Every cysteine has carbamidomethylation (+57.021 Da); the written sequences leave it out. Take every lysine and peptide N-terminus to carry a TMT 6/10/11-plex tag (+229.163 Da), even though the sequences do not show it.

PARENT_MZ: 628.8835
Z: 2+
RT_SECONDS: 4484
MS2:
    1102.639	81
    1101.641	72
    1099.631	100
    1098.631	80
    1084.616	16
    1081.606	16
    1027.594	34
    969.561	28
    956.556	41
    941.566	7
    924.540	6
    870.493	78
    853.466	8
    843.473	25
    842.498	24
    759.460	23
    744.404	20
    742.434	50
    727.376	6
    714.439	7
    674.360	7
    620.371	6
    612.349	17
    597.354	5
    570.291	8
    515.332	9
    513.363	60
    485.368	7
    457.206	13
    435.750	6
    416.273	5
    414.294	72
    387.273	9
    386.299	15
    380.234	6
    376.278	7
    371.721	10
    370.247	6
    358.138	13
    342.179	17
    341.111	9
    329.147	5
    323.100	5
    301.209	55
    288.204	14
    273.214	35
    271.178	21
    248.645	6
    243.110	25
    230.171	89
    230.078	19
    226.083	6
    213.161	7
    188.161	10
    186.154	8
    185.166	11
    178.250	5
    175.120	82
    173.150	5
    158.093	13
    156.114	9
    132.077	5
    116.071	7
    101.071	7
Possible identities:
1. ALVDNQVIR - 0.99
Modifications: only the fixed ones
Formula: C52[13C]4H98N15[15N]O16
Calculated mass: 1255.7451 Da
Precursor mass error: +5.8 ppm
Intensity explained: 62%
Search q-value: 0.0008
Protein: siroheme decarboxylase (Dhaf_3349, B8G2L7)
Protein positions: 222-230
Ion assignments:
immonium Q	101.071
y(1)-NH3	158.093
y(1)	175.120
int(LV-CO)	185.166
int(LV)	213.161
int(DN)	230.078
cleaved tag	230.171
int(NQ)	243.110
y(2)-NH3	271.178
a(1)	273.214
y(2)	288.204
b(1)	301.209
int(VDN)	329.147
int(NQV)	342.179
int(DNQ)	358.138
y(3)-NH3	370.247
a(2)	386.299
y(3)	387.273
b(2)	414.294
int(VDNQ)	457.206
a(3)	485.368
b(3)	513.363
y(4)	515.332
y(5)-NH3	612.349
p-NH3²⁺	620.371
a(5)	714.439
y(6)-NH3	727.376
b(5)	742.434
y(6)	744.404
a(6)	842.498
y(7)	843.473
b(6)-NH3	853.466
b(6)	870.493
a(7)	941.566
y(8)	956.556
b(7)	969.561

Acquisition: Species sampled: Desulfitobacterium hafniense DCB-2. The sample: strain: DCB-2; material: cells; extract: OFF-Gel peptide fraction; fraction: 06. Enzyme: trypsin. Peptides were fragmented with HCD and the spectra were recorded on Orbitrap Fusion Lumos.